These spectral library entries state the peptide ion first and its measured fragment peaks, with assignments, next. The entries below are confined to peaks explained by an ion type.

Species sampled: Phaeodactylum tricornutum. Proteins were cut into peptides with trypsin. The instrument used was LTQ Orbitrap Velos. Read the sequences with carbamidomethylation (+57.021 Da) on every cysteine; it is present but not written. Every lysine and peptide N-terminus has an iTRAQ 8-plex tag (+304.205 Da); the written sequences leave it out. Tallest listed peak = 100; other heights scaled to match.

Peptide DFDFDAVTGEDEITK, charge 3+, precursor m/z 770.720
102.06 ... 3% = Imm-E
245.08 ... 10% = internal ED
288.12 ... 8% = internal TGE
302.10 ... 5% = internal GED
305.21 ... 7% = intact tag
403.15 ... 19% = internal TGED
420.24 ... 4% = b1
431.14 ... 6% = internal GEDE
451.32 ... 42% = y1
552.36 ... 100% = y2
589.81 ... 4% = y8-H2O^2+
598.82 ... 14% = y8^2+
665.45 ... 33% = y3
682.33 ... 6% = b3
764.72 ... 7% = precursor-H2O^3+
794.49 ... 14% = y4
829.40 ... 5% = b4
909.52 ... 24% = y5
944.42 ... 19% = b5
1015.46 ... 54% = b6
1038.55 ... 7% = y6
1095.58 ... 22% = y7
1114.53 ... 77% = b7
1196.63 ... 21% = y8
1215.58 ... 19% = b8
1272.59 ... 4% = b9
1401.64 ... 7% = b10
1516.67 ... 4% = b11
1645.72 ... 8% = b12
Certainty: firm, 99%

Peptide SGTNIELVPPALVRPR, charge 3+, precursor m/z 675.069
102.06 ... 8% = Imm-E
175.12 ... 5% = y1
243.13 ... 3% = internal IE
272.17 ... 3% = y2
392.24 ... 4% = b1
404.76 ... 17% = y7^2+
444.78 ... 9% = y8-NH3^2+
453.29 ... 100% = y8^2+
502.82 ... 4% = y9^2+
550.31 ... 4% = b3
615.37 ... 3% = y11-NH3^2+
664.35 ... 33% = b4
669.40 ... 3% = precursor-NH3^3+
711.46 ... 4% = y6
777.44 ... 19% = b5
791.48 ... 7% = y7-NH3
808.52 ... 21% = y7
888.54 ... 16% = y8-NH3
905.57 ... 89% = y8
1004.64 ... 7% = y9
1019.56 ... 44% = b7
1118.63 ... 19% = b8
Certainty: firm, 99%